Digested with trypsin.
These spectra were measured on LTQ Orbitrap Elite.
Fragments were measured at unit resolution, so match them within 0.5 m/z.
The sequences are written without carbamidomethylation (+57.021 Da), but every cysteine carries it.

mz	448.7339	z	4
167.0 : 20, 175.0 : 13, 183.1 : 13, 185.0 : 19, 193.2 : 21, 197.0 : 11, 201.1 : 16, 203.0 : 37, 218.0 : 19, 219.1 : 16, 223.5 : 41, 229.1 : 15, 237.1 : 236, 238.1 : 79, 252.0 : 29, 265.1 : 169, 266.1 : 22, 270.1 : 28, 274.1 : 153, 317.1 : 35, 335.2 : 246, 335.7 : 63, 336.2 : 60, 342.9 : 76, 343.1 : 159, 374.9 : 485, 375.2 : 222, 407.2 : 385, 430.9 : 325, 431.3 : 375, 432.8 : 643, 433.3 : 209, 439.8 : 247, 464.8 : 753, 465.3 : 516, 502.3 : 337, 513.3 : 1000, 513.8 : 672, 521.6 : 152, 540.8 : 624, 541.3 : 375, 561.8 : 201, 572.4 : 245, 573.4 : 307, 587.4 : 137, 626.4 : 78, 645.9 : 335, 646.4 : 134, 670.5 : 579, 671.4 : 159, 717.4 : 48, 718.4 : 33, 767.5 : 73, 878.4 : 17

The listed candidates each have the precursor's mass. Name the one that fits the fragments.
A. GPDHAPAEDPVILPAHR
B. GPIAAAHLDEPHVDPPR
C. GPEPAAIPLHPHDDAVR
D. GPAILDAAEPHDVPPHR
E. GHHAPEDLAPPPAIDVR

Candidate E, GHHAPEDLAPPPAIDVR.

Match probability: 0.99
Ions assigned:
274.1 y2
335.7 y6++
375.2 b11+++ or a4
431.3 b13+++
432.8 y8++
464.8 b9++
502.3 y4
513.3 b10++
561.8 b11++
573.4 y5
645.9 b13++
670.5 y6
671.4 y6 isotope
767.5 y7